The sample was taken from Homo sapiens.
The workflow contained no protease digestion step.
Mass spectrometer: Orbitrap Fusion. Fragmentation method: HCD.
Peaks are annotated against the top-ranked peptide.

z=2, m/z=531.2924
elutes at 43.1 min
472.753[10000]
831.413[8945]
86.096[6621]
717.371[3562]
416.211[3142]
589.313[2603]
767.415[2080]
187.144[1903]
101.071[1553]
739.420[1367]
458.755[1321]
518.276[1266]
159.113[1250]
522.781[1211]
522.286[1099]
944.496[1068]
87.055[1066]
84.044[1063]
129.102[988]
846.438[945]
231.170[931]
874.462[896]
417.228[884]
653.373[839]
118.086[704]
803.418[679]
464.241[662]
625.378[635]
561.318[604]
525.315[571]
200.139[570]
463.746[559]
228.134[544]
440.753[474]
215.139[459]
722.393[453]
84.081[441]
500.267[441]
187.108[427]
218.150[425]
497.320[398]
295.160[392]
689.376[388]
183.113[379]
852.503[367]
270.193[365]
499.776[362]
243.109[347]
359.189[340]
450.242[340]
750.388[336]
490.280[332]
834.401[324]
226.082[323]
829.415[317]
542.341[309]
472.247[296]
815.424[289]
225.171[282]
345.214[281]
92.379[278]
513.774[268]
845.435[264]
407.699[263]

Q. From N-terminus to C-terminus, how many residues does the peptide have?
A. Residues: 9.

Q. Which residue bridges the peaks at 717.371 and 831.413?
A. The peaks are 114.042 apart, matching asparagine (N) with residue mass 114.043.

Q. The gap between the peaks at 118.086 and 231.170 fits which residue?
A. A residue mass of 113.084, that of leucine or isoleucine (L/I), matches the observed gap of 113.084.

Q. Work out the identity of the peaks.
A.
- 118.086: y1 +V
- 231.170: y2 +L
- 345.214: y3 +N
- 270.193: b2 +RL
- 417.228: b3 +M(ox)
- 518.276: b4 +T
- 589.313: b5 +A
- 295.160: b5^2
- 717.371: b6 +Q
- 359.189: b6^2
- 831.413: b7 +N
- 416.211: b7^2
- 944.496: b8 +L
- 472.753: b8^2
- 500.267: b4-H2O
- 525.315: b5-CH4SO
- 653.373: b6-CH4SO
- 767.415: b7-CH4SO
- 407.699: b7-NH3^2
- 463.746: b8-H2O^2
- 464.241: b8-NH3^2
- 490.280: a4
- 561.318: a5
- 689.376: a6
- 803.418: a7
- 522.286: p-H2O^2
- 522.781: p-NH3^2
- 200.139: internal NL-CO
- 228.134: internal NL
- 243.109: internal QN
- 84.044: Q-NH3 immonium
- 86.096: L/I immonium
- 87.055: N immonium
- 101.071: Q immonium

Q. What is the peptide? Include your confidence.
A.
1. RLM(ox)TAQNLV	0.99